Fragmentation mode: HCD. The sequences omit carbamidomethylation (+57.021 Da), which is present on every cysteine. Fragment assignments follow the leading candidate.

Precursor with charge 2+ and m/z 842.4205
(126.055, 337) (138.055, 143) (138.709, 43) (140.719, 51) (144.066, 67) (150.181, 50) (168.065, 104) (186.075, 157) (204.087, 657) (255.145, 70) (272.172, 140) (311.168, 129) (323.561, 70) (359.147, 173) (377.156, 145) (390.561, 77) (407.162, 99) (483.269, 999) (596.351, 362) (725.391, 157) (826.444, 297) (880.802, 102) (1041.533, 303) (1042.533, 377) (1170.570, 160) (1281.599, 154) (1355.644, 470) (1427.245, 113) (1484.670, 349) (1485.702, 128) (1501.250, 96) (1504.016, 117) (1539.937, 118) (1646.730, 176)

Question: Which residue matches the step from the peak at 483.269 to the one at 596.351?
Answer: Here the gap is 113.082, a match for leucine or isoleucine (L/I) with its residue mass of 113.084.

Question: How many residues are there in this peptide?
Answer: Its length is 15 residues.

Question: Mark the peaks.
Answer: 255.145 = y2-NH3, 272.172 = y2, 311.168 = b3-H2O, 483.269 = y4, 596.351 = y5, 725.391 = y6, 826.444 = y7, 1041.533 = y9, 1042.533 = y9 M+1, 1170.570 = y10, 1281.599 = b12-NH3, 1355.644 = y12

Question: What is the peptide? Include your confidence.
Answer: LSQGQESQTELPNPR
Confidence: confident, 99%

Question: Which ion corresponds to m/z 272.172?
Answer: The m/z 272.172 peak is y2, meaning the last 2 residues (PR), charge 1+.

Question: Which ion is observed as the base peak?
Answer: The ion at m/z 483.269 is y4, corresponding to the last 4 residues (PNPR), charge 1+.